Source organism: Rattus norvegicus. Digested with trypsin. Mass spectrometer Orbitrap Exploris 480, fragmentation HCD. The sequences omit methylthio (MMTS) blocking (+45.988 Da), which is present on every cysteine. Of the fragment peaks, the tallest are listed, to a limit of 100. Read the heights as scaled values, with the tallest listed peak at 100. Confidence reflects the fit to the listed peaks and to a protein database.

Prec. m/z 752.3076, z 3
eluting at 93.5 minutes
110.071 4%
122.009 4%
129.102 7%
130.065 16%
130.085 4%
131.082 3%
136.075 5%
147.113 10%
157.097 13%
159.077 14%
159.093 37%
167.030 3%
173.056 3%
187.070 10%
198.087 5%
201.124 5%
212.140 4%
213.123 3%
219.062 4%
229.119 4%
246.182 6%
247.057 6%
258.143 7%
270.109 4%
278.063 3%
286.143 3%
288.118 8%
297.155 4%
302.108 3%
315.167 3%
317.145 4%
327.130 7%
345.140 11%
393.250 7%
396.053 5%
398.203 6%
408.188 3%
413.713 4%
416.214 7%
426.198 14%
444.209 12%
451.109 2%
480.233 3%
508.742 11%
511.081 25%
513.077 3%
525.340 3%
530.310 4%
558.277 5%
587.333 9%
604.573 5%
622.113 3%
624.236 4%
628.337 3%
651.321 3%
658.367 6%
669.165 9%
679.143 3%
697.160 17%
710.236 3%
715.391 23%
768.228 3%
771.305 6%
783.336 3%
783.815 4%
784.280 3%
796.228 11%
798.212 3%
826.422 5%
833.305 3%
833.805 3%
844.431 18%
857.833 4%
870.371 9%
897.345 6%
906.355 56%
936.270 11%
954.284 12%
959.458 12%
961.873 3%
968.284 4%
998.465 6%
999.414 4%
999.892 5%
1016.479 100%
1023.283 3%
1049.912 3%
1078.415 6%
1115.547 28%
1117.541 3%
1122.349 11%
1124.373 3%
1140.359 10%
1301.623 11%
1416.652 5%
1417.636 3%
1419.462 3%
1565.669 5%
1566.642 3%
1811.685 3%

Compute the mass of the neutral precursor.
The m/z less the proton mass (1.00728), all multiplied by 3, is 2253.901 Da.

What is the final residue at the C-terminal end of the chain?
K = lysine.

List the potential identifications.
VGTGEPCCDWVGDEGAGHFVK (99%)

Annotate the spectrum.
imm H 110.071 | a2 129.102 | y1-NH3 130.085 | internal-GT-CO 131.082 | y1 147.113 | b2 157.097 | internal-GT 159.077 | imm W 159.093 | internal-GD 173.056 | internal-GE 187.070 | internal-PC-CO 219.062 | y2 246.182 | internal-PC 247.057 | b3 258.143 | internal-TGE-H2O 270.109 | internal-TGE 288.118 | b4-H2O 297.155 | b4 315.167 | internal-GTGE 345.140 | y3 393.250 | internal-PCC 396.053 | y8-H2O 2+ 413.713 | a5 416.214 | b5-H2O 426.198 | b5 444.209 | internal-CDW 451.109 | y9 2+ 480.233 | y10 2+ 508.742 | internal-PCCD 511.081 | y4 530.310 | y11 2+ 558.277 | y5 587.333 | y12 2+ 651.321 | y6 658.367 | internal-PCCDW 697.160 | y7 715.391 | y14 2+ 783.336 | internal-PCCDWV 796.228 | y8-H2O 826.422 | y8 844.431 | y15 2+ 857.833 | y16-H2O 2+ 897.345 | y16 2+ 906.355 | b9-H2O 936.270 | b9 954.284 | y9 959.458 | y17-H2O 2+ 961.873 | y10-H2O 998.465 | y10 1016.479 | y19 2+ 1049.912 | y20 2+ 1078.415 | y11 1115.547 | b10-H2O 1122.349 | b10 1140.359 | y12 1301.623 | y13 1416.652 | y14 1565.669 | y16 1811.685

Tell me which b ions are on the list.
b2, b3, b4, b5, b9 and b10.

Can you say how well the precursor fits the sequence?
Calculation gives m/z 752.3057, hence an error of +2.6 ppm.

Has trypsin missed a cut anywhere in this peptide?
Zero missed sites.